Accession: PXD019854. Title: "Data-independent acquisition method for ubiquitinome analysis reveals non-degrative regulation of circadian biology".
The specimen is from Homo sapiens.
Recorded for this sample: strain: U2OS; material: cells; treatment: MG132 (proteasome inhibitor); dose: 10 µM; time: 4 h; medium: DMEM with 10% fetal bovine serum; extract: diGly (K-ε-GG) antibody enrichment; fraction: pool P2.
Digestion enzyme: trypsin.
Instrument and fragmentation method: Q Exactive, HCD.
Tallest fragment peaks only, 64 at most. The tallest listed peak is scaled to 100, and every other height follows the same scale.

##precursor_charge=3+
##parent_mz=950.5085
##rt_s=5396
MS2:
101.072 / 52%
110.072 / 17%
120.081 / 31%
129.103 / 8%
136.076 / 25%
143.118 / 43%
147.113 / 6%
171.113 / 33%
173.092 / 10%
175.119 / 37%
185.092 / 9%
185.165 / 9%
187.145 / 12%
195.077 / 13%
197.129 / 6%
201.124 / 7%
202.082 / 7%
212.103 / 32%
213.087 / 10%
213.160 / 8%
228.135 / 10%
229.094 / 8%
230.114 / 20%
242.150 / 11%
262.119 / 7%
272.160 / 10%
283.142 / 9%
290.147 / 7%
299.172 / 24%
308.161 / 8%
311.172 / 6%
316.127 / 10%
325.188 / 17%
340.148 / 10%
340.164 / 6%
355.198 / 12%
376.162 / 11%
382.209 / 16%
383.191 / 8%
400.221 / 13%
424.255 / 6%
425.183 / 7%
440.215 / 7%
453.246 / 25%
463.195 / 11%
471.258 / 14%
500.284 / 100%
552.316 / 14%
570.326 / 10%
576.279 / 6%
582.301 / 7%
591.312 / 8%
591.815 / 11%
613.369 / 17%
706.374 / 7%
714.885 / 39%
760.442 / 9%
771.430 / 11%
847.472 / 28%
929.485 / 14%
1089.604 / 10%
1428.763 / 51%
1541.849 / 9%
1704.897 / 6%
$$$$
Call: GLQTAVLSNNFYLPNQK[GG]SFLPLDR
Confidence: 0.99
Formula: C129H201N35O38; Theoretical neutral mass: 2848.4872 Da; Precursor mass error: +5.8 ppm; Intensity explained: 82%; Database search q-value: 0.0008; From protein: Acyl-CoA dehydrogenase family member 10 (ACAD10, Q6JQN1); Position in protein: 149-172; Protein's organism: Homo sapiens; Order taken from the database: G1-L2, L7-F11, P14-Q16, P21-L22
Peaks accounted for: 500.284 [y4], 101.072 [immonium Q], 1428.763 [y11], 143.118 [a2], 714.885 [y11 2+], 175.119 [y1], 171.113 [b2], 212.103 [internal PN], 120.081 [immonium F], 847.472 [y7], 453.246 [b5-H2O], 136.076 [immonium Y], 299.172 [b3], 230.114 [internal QT], 325.188 [internal LPN], 613.369 [y5], 382.209 [b4-H2O], 471.258 [b5], 552.316 [b6-H2O], 400.221 [b4], 771.430 [y12 2+], 242.150 [internal LQ], 463.195 [internal SNNF], 376.162 [internal NNF], 173.092 [internal TA], 570.326 [b6], 316.127 [internal SNN], 272.160 [internal TAV], 1089.604 [y8], 1541.849 [y12], 760.442 [y6], 185.165 [internal VL-CO], 229.094 [internal NN], 213.160 [internal VL], 383.191 [b4-NH3], 582.301 [internal PNQK[GG]], 202.082 [internal SN], 290.147 [y2], 201.124 [internal LS], 706.374 [y11-NH3 2+], 425.183 [internal NFY], 262.119 [internal NF], 1704.897 [y13], 340.164 [internal PNQ]